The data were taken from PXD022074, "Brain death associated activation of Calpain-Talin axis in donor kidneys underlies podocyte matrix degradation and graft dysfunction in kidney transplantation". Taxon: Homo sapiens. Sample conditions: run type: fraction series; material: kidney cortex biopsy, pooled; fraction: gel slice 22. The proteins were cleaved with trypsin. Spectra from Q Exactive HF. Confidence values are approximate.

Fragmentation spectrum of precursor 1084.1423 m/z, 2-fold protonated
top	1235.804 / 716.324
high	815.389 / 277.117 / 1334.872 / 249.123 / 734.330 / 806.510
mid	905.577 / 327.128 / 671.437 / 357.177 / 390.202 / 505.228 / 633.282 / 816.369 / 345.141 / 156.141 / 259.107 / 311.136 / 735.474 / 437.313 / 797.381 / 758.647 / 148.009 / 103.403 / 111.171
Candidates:
1. [Acetyl]-AYLDQTVVPILLQGLAVLAK (weak, 40%)
2. another sequence or form (weak, 60%)
Observed mass: 2166.270 Da
Assigned peaks:
249.123,a2
259.107,b2-H2O
277.117,b2
327.128,internal DQT-H2O
345.141,internal DQT
357.177,internal LDQ
390.202,b3
437.313,internal PILL
505.228,b4
633.282,b5
671.437,y7
716.324,b6-H2O
734.330,b6
815.389,b7-H2O
816.369,b7-NH3
1235.804,y12
1334.872,y13